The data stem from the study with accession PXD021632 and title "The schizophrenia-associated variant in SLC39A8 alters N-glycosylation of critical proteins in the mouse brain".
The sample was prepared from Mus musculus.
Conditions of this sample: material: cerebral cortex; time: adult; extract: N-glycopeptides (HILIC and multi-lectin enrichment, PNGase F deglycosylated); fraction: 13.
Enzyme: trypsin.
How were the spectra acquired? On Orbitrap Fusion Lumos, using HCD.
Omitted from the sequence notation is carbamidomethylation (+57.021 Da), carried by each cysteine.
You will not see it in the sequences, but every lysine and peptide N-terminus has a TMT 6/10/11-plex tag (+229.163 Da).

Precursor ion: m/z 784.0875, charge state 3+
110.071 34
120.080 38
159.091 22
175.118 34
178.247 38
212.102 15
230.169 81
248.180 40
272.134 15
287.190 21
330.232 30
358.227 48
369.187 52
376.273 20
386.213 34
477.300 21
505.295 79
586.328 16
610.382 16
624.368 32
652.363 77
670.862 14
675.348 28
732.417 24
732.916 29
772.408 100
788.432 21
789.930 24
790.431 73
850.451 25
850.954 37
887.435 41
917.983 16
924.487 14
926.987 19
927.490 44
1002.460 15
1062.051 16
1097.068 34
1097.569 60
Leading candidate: GAFFPLKEDN[Deamidated]WSLPNR [confident, 99%]
Modifications: deamidation on N10
Chemical formula: C104[13C]8H166N24[15N]2O29
Error: -4.9 ppm
Explained intensity: 65%
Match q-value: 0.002
Source protein: Phospholipid transfer protein (Pltp, P55065)
Measured neutral mass: 2349.241 Da
Ions assigned:
  120.080 imm(F)
  159.091 imm(W)
  175.118 y1
  212.102 internal-PN
  230.169 whole tag
  272.134 y2-NH3
  287.190 b1
  330.232 a2
  358.227 b2
  369.187 y3-NH3
  386.213 y3
  477.300 a3
  505.295 b3
  586.328 y5
  610.382 b7 2+
  624.368 a4
  652.363 b4
  732.417 b9 2+
  732.916 b9 2+ isotope
  772.408 y6
  789.930 b10 2+
  887.435 y7
  927.490 internal-PLKEDN[Deamidated]
  1002.460 y8